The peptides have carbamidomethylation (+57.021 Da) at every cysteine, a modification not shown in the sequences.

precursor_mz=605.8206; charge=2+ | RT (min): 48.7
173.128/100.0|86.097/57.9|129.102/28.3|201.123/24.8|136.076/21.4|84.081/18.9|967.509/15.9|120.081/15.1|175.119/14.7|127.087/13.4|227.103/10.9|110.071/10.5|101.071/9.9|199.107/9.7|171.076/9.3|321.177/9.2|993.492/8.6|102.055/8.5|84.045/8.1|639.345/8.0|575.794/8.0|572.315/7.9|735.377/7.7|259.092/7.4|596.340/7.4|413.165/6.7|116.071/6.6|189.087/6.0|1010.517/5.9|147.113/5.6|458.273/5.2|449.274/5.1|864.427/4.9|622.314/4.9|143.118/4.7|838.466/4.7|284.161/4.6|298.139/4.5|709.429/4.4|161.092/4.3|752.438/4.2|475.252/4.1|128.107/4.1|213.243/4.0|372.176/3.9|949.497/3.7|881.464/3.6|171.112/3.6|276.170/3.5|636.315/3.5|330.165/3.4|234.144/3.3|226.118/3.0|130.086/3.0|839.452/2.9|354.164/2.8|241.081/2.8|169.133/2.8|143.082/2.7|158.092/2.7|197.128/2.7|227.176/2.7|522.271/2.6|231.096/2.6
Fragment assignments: none
Top candidate: unidentified
Precursor neutral mass: 1209.627 Da

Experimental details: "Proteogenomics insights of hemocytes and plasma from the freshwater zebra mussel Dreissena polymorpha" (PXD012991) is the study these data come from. The sample material stems from Dreissena polymorpha. For digestion, trypsin was used. Instrument for these spectra: Q Exactive.